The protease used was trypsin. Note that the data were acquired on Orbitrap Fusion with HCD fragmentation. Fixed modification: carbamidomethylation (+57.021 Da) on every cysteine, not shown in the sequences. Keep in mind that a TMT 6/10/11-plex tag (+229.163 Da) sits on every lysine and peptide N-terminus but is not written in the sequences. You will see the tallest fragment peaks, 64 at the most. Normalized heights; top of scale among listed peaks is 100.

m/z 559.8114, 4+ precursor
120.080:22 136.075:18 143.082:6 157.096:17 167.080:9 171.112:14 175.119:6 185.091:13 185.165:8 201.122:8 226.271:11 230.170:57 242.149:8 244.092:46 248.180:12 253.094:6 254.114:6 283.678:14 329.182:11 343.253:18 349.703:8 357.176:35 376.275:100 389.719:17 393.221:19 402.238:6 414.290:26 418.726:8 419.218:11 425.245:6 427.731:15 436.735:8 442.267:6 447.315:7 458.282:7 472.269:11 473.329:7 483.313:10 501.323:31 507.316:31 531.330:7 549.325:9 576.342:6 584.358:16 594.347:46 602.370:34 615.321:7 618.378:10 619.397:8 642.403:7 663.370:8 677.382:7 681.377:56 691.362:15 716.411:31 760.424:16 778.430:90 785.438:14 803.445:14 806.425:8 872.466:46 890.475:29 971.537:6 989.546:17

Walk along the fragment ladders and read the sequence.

Precursor record: m/z 559.8114 | charge 4+ | neutral mass 2235.216 Da.

Start at 19.018 (water plus a proton) and follow the y series from the C-terminus:
y1 376.275: +357.257 = K(+229.16)
y2 507.316: +131.041 = M
y3 594.347: +87.031 = S
y4 681.377: +87.030 = S
y5 778.430: +97.053 = P
MH+ minus the last y ion: 1457.79 = a gap, left open

We read the b series from the N-terminus, starting from a proton (1.007):
b1 343.253: +342.246 = L/I with the terminal +229.16
b2 414.290: +71.037 = A
b3 501.323: +87.033 = S
b4 602.370: +101.047 = T
b5 716.411: +114.041 = N
b6 803.445: +87.034 = S
b7 890.475: +87.030 = S
b8 989.546: +99.071 = V

b 989.546 plus y 778.430 differs from the neutral mass plus two protons by 469.26 = a gap, left open

Reading, N- to C-terminus: LASTNSSV<gap 469.26>PSSMK (unresolved stretches are given as masses). L = Leu or Ile.

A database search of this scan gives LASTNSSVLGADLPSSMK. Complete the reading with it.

469.26: LGADL, 469.254 by calculation
Peptide mass: 2235.219 Da (calculated).

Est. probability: 0.99
What each peak is:
y1+: 376.28
y2+: 507.32
y3+: 594.35
y4+: 681.38
y5+: 778.43
y5++: 389.72
b1+: 343.25
b2+: 414.29
b3+: 501.32
b4+: 602.37
b5+: 716.41
b6+: 803.45
b7+: 890.48
b8+: 989.55
y3-H2O+: 576.34
y4-H2O+: 663.37
y5-H2O+: 760.42
b3-H2O+: 483.31
b4-H2O+: 584.36
b6-H2O+: 785.44
b7-H2O+: 872.47
b8-H2O+: 971.54
a3+: 473.33
int(PS-CO): 157.10
int(PS-H2O): 167.08
int(LG): 171.11
int(PS): 185.09
int(LGA): 242.15
int(GAD): 244.09
int(LGAD): 357.18
whole tag: 230.17